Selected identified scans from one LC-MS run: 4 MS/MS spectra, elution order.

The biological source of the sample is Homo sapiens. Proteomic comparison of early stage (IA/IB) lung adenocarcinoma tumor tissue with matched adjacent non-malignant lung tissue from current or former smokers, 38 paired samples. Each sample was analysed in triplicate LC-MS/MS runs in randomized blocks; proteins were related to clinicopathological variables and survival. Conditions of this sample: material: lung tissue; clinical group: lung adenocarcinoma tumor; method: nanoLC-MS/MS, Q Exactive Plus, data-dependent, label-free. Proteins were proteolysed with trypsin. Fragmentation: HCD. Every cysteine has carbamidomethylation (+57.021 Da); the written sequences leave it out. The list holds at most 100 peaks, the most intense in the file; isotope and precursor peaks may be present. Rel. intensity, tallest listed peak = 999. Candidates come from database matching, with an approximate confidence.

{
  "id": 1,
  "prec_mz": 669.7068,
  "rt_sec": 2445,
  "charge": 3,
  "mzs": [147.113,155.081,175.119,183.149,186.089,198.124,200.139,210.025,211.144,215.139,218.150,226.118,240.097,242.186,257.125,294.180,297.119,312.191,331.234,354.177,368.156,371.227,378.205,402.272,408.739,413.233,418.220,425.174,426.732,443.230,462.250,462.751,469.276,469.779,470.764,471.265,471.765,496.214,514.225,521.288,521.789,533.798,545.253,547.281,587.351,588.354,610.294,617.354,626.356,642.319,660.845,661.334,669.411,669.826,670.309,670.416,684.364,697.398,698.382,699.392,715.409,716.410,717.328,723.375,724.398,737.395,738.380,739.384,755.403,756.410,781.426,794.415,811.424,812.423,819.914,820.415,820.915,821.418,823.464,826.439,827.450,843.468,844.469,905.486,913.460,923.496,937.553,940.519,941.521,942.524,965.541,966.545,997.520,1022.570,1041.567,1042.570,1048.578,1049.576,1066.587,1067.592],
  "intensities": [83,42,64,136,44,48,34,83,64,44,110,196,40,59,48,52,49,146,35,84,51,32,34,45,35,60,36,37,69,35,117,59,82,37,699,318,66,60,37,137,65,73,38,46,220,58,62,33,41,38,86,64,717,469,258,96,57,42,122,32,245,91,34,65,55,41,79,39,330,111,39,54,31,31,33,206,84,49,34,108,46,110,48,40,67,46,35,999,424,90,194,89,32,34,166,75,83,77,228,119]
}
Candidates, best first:
1. LKEQGQAPITPQQGQALAK picked at isotope +1, high
Intensity explained: 68% | Stretches of unproven order: L1-K2, Q4-Q6, G14-Q15
Identified fragments: y1 147.113, internal PI-CO 183.149, internal QG 186.089, internal PQ-CO 198.124, y2-H2O 200.139, internal PI 211.144, internal IT 215.139, y2 218.150, internal PQ 226.118, b2 242.186, internal QQ 257.125, y6^2 294.180, internal PIT 312.191, y3 331.234, internal PQQ 354.177, b3 371.227, b7^2 378.205, y4 402.272, b8-NH3^2 418.220, b8^2 426.732, y9-NH3^2 462.250, y9-NH3^2 M+1 462.751, y9^2 470.764, y9^2 M+1 471.265, y9^2 M+2 471.765, y10^2 521.288, y10^2 M+1 521.789, b10^2 533.798, y6 587.351, y6 M+1 588.354, internal PQQGQA 610.294, y12-H2O^2 617.354, y12^2 626.356, b6 684.364, y7-NH3 698.382, y7-NH3 M+1 699.392, y7 715.409, y7 M+1 716.410, b7-H2O 737.395, b7-NH3 738.380, b7-NH3 M+1 739.384, b7 755.403, b7 M+1 756.410, b15-NH3^2 794.415, y8-NH3 826.439, y8 843.468, y8 M+1 844.469, y9-NH3 923.496, y9 940.519, y9 M+1 941.521, y9 M+2 942.524, b9 965.541, b9 M+1 966.545, y10 1041.567, y10 M+1 1042.570, b10-H2O 1048.578, b10-H2O M+1 1049.576, b10 1066.587, b10 M+1 1067.592

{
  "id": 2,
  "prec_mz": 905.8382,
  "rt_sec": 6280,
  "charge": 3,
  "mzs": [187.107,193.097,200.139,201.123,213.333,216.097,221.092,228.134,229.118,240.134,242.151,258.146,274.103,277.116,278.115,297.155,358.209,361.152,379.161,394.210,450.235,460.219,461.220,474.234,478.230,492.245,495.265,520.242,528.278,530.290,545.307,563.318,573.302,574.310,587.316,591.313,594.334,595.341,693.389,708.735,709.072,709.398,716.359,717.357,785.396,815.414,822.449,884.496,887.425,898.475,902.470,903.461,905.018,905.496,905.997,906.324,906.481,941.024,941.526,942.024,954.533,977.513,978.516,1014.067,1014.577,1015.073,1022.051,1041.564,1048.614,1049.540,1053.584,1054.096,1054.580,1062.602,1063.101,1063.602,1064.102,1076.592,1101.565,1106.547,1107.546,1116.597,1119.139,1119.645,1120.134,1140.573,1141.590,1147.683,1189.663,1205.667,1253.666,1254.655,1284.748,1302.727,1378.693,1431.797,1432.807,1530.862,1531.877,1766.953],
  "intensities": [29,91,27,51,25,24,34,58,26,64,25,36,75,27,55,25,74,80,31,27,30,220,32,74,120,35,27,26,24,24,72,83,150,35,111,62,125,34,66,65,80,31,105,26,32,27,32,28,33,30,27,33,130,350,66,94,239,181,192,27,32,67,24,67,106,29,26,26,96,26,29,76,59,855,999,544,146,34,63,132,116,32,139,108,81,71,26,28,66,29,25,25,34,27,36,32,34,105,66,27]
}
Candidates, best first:
1. GYGTVIPPQASLVFHVLLIDVHNPK picked at isotope +1, high
Intensity explained: 59% | Stretches of unproven order: G1-Y2, P8-L12, I19-D20, N23-K25
Identified fragments: a2 193.097, internal TV 201.123, b2 221.092, internal ID 229.118, internal GTV-H2O 240.134, internal GTV 258.146, b3 278.115, internal PQA 297.155, y3 358.209, b4-H2O 361.152, b4 379.161, internal PPQA 394.210, a5 450.235, b5-H2O 460.219, b5-H2O M+1 461.220, b5 478.230, y4 495.265, a6 563.318, b6-H2O 573.302, b6-H2O M+1 574.310, b6 591.313, y5 594.334, y5 M+1 595.341, y7 822.449, y18^2 1014.067, y18^2 M+1 1014.577, y18^2 M+2 1015.073, y9 1048.614, y19-H2O^2 1053.584, y19-NH3^2 1054.096, y19^2 1062.602, y19^2 M+1 1063.101, y19^2 M+2 1063.602, y19^2 M+3 1064.102, y20^2 1119.139, y20^2 M+1 1119.645, y10 1147.683, y11 1284.748, y12 1431.797, y12 M+1 1432.807, y13 1530.862, y13 M+1 1531.877

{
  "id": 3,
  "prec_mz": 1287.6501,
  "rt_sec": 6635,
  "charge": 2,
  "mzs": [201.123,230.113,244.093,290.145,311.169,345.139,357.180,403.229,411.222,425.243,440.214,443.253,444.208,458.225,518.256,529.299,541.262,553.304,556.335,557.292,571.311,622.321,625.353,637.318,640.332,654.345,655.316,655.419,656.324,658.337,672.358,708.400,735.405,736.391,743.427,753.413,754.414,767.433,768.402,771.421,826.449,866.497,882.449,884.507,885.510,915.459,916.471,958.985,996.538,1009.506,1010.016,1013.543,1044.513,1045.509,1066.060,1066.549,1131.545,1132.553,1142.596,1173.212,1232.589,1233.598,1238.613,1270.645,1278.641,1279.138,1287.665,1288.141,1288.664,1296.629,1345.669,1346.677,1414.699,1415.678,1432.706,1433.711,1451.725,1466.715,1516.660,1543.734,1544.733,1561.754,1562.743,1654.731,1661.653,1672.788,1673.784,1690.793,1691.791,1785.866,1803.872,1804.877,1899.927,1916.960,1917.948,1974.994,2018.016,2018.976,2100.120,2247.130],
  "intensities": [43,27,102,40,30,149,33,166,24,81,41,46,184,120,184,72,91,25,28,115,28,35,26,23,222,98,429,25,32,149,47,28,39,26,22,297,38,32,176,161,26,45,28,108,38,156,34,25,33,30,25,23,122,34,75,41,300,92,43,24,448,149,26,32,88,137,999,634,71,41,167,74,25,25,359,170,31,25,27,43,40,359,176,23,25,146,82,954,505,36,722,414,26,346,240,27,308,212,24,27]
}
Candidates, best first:
1. VTQN[Deamidated]LTLIEESLTSEFIHDIDR, very high
Intensity explained: 75% | Stretches of unproven order: V1-T2, Q3-N4, D21-R22
Identified fragments: b2 201.123, internal TQ 230.113, internal QN[Deamidated] 244.093, y2 290.145, b3-H2O 311.169, internal TQN[Deamidated] 345.139, y3 403.229, internal N[Deamidated]LTL 443.253, b4 444.208, internal TQN[Deamidated]L 458.225, y4 518.256, a5 529.299, b5 557.292, b6-H2O 640.332, y5 655.316, y5 M+1 656.324, b6 658.337, a7 743.427, b7-H2O 753.413, b7-H2O M+1 754.414, y6 768.402, b7 771.421, b8-H2O 866.497, b8 884.507, b8 M+1 885.510, y7 915.459, y7 M+1 916.471, y16^2 958.985, b9-NH3 996.538, y17^2 1009.506, y17^2 M+1 1010.016, b9 1013.543, y8 1044.513, y8 M+1 1045.509, y18^2 1066.060, y9 1131.545, y9 M+1 1132.553, b10 1142.596, y10 1232.589, y10 M+1 1233.598, p-H2O^2 1278.641, p-H2O^2 M+1 1279.138, y11 1345.669, y11 M+1 1346.677, y12-H2O 1414.699, y12-NH3 1415.678, y12 1432.706, y12 M+1 1433.711, y13-H2O 1543.734, y13-H2O M+1 1544.733, y13 1561.754, y14-H2O 1672.788, y14-H2O M+1 1673.784, y14 1690.793, y14 M+1 1691.791, y15-H2O 1785.866, y15 1803.872, y15 M+1 1804.877, y16-NH3 1899.927, y16 1916.960, y16 M+1 1917.948, y17 2018.016

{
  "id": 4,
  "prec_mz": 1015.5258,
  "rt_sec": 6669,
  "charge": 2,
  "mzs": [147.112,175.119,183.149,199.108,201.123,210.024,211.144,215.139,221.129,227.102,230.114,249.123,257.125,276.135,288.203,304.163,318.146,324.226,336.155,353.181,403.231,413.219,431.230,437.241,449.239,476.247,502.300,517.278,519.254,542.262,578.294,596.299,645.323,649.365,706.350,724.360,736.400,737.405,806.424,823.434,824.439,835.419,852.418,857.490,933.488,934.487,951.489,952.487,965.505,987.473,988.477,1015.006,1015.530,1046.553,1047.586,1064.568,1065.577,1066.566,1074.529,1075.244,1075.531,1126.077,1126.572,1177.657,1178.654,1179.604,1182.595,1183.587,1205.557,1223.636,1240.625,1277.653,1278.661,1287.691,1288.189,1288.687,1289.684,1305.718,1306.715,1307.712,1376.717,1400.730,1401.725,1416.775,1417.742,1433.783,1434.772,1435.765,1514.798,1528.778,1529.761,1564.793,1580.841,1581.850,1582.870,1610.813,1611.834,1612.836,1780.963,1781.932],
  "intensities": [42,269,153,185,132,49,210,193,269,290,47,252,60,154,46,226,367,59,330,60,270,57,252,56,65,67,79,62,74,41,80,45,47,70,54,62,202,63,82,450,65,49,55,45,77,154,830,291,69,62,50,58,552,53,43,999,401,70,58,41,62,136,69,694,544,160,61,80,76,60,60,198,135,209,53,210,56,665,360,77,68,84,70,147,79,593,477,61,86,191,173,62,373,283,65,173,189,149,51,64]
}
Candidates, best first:
1. TFSLFQQLIQSSFVVER picked at isotope +1, high
Intensity explained: 65% | Stretches of unproven order: T1-F2
Identified fragments: y1 175.119, internal SL 201.123, a2 221.129, b2 249.123, internal QQ 257.125, internal FQ 276.135, y2 304.163, b3-H2O 318.146, b3 336.155, y3 403.231, b4-H2O 431.230, b4 449.239, y8^2 476.247, y4 502.300, internal LFQQ 517.278, b5-H2O 578.294, b5 596.299, y5 649.365, b6-H2O 706.350, b6 724.360, y6 736.400, y6 M+1 737.405, y7 823.434, y7 M+1 824.439, b7 852.418, y8-H2O 933.488, y8-H2O M+1 934.487, y8 951.489, y8 M+1 952.487, b8 965.505, y9-H2O 1046.553, y9 1064.568, y9 M+1 1065.577, y10 1177.657, y10 M+1 1178.654, y11-H2O 1287.691, y11-NH3 1288.687, y11-NH3 M+1 1289.684, y11 1305.718, y11 M+1 1306.715, y11 M+2 1307.712, y12 1433.783, y13 1580.841, y13 M+1 1581.850, y15 1780.963